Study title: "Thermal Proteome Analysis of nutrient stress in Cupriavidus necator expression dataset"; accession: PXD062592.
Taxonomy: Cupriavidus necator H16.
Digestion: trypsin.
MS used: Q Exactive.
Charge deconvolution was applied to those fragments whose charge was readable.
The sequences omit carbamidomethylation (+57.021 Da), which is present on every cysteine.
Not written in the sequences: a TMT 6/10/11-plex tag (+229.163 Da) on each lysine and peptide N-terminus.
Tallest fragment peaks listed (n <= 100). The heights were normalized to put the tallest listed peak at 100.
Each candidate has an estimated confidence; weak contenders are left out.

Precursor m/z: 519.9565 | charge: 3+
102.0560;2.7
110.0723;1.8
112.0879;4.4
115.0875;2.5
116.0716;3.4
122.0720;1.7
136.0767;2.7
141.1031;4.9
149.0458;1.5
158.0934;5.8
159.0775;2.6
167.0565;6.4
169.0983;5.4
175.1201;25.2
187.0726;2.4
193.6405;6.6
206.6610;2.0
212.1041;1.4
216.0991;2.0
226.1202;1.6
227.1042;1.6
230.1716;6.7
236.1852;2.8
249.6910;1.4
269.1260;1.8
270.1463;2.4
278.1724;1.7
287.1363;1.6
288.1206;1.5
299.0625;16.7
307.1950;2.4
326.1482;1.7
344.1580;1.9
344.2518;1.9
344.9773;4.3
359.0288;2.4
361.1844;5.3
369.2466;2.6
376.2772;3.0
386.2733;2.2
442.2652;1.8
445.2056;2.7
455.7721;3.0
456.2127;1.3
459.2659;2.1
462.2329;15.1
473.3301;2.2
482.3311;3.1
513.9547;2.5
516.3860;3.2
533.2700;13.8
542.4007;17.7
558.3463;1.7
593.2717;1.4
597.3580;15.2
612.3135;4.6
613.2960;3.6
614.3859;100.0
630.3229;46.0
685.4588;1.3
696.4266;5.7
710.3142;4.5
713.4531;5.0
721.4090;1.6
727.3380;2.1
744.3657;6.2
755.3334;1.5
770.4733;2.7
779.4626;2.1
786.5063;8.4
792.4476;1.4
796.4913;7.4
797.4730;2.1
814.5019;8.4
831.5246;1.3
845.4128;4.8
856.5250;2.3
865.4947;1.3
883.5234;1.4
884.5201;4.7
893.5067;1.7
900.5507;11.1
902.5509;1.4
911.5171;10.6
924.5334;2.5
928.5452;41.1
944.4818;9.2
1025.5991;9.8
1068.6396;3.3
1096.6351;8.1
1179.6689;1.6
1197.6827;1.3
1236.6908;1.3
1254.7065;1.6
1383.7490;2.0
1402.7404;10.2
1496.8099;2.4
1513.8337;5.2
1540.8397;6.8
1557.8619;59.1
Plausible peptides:
1. RIDVTNPATGER [near certain]
Mods: only the fixed ones; Elemental formula: C62[13C]4H113N20[15N]O22; Monoisotopic mass: 1556.8474 Da; Share of listed intensity explained: 77%; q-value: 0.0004; Taxon: Cupriavidus necator; Precursor neutral mass: 1556.848 Da; Order taken from the database: I2-D3
Peak assignments: 102.0560 [E immonium] | 112.0879 [R-NH3 immonium] | 141.1031 [internal PA-CO] | 158.0934 [y1-NH3] | 159.0775 [internal TG] | 169.0983 [internal PA] | 175.1201 [y1] | 187.0726 [internal GE] | 193.6405 [b1^2] | 212.1041 [internal NP] | 216.0991 [internal TN] | 230.1716 [intact tag] | 270.1463 [internal PAT] | 287.1363 [y2-NH3] | 288.1206 [internal TGE] | 344.1580 [y3-NH3] | 361.1844 [y3] | 386.2733 [b1] | 445.2056 [y4-NH3] | 455.7721 [b6-H2O^2] | 456.2127 [internal PATGE] | 462.2329 [y4] | 482.3311 [b2-NH3] | 513.9547 [precursor-H2O^3] | 533.2700 [y5] | 597.3580 [b3-NH3] | 612.3135 [y6-H2O] | 613.2960 [y6-NH3] | 614.3859 [b3] | 630.3229 [y6] | 685.4588 [a4] | 696.4266 [b4-NH3] | 713.4531 [b4] | 727.3380 [y7-NH3] | 744.3657 [y7] | 786.5063 [a5] | 796.4913 [b5-H2O] | 797.4730 [b5-NH3] | 814.5019 [b5] | 845.4128 [y8] | 900.5507 [a6] | 911.5171 [b6-NH3] | 928.5452 [b6] | 944.4818 [y9] | 1025.5991 [b7] | 1068.6396 [a8] | 1096.6351 [b8] | 1179.6689 [b9-H2O] | 1197.6827 [b9] | 1236.6908 [b10-H2O] | 1254.7065 [b10] | 1383.7490 [b11] | 1557.8619 [precursor]